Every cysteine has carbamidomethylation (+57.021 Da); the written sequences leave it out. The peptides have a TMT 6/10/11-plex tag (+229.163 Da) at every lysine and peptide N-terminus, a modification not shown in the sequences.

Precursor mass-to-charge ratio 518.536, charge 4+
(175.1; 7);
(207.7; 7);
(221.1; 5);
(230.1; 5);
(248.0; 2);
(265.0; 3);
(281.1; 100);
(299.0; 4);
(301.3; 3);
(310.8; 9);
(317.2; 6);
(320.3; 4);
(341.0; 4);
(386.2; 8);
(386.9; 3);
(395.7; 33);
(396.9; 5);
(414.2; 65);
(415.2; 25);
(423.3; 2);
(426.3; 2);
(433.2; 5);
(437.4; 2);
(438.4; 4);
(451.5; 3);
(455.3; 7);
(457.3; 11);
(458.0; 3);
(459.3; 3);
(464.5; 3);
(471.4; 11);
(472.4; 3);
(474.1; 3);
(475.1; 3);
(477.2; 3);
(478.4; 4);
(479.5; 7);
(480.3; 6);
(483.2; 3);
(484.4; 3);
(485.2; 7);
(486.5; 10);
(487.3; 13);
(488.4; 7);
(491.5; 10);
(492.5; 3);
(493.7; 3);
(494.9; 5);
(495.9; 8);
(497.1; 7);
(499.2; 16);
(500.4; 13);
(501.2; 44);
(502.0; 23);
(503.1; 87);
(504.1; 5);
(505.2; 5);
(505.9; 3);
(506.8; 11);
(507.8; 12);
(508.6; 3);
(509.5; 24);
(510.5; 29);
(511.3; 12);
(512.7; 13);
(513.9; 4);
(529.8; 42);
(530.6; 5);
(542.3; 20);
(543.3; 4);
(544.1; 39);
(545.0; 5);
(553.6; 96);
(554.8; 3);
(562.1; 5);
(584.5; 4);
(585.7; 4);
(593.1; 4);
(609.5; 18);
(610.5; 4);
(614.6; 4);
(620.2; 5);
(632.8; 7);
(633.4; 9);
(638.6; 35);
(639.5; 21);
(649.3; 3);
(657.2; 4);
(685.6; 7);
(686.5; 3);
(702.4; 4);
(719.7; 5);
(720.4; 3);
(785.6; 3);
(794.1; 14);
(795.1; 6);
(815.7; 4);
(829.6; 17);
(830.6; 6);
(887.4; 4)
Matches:
#1 RSQKPEAGGCGAPAAR, 99%
Formula: C80[13C]8H149N27[15N]2O26S
Cleavages seen: 9 of 15
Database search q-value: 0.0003
Protein match: TBC1 domain family member 4 (TBC1D4, O60343)
Position in protein: 65-80
Taxon: Homo sapiens
Precursor neutral mass: 2070.115 Da
Stretches of unproven order: S2-E6, A7-G9
Ion assignments:
175.1  y1
317.2  y3
386.2  b1
414.2  y4
415.2  y4 M+1
529.8  b11+++
542.3  y6
543.3  y6 M+1
553.6  b12+++
609.5  b14+++
702.4  y7
794.1  b11++
829.6  b12++
887.4  y10

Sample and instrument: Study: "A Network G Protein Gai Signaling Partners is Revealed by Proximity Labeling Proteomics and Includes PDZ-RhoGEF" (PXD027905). Material from Homo sapiens was analysed. The protease here was trypsin. Instrument: Orbitrap Fusion (fragmentation by CID). The fragment scans are low resolution (about ±0.5 m/z).